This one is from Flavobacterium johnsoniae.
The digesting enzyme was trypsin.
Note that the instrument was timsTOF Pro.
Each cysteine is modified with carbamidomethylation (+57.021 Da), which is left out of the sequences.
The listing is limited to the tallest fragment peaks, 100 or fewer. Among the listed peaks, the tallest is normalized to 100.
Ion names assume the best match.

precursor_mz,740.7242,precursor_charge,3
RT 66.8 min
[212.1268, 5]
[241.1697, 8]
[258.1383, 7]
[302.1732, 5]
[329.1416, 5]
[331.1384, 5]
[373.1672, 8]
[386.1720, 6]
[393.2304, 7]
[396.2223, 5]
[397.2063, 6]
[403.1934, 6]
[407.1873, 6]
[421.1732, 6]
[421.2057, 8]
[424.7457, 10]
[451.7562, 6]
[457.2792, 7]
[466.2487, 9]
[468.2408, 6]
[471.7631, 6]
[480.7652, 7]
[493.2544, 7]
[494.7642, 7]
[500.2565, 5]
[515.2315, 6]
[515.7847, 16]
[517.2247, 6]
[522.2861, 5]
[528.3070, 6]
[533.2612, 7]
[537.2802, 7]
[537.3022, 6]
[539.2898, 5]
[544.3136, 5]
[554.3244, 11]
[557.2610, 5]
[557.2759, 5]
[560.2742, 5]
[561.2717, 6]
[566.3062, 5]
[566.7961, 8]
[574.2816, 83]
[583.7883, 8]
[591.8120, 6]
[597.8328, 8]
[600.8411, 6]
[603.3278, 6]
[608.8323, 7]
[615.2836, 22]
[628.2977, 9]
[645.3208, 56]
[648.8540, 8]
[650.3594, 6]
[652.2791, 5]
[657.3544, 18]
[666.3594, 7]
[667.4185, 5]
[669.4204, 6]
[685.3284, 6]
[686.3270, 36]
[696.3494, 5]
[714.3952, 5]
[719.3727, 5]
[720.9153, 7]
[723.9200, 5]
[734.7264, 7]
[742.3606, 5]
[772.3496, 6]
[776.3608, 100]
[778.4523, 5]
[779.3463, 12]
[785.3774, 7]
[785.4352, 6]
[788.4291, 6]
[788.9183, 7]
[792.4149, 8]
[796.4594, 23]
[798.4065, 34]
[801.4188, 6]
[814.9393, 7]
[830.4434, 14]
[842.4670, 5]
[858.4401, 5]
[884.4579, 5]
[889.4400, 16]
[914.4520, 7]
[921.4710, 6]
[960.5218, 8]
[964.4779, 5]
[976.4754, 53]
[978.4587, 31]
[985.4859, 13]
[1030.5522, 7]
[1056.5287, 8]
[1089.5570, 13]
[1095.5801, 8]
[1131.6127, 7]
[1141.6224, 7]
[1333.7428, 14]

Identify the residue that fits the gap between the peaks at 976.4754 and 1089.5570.
The interval measures 113.0816 and matches leucine or isoleucine (L/I), residue mass 113.0841.

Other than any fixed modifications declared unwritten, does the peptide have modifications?
No.

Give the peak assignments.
{"y5+": 574.2816, "y6+": 645.3208, "y7+": 776.3608, "y8+": 889.4400, "y9+": 976.4754, "y10+": 1089.5570, "b4+": 457.2792, "b5+": 554.3244, "b6+": 667.4185, "b7+": 796.4594, "b9+": 1030.5522, "b9++": 515.7847, "b10+": 1131.6127, "b10++": 566.3062, "b12++": 666.3594, "b14++": 788.4291, "y5-NH3+": 557.2610, "y6-NH3+": 628.2977, "b5-NH3+": 537.3022, "b7-H2O+": 778.4523, "b12-H2O++": 657.3544, "b13-NH3++": 714.3952, "b15-H2O++": 814.9393, "precursor-H2O+++": 734.7264, "int. TIS": 302.1732}

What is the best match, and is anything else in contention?
VTKQPLEYATISIMAPNDTK - 99%

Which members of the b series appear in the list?
b4, b5, b6, b7, b9, b10, b12 and b14.

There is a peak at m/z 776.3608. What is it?
For m/z 776.3608, the assignment is y7+: the last 7 residues (MAPNDTK), charge 1+.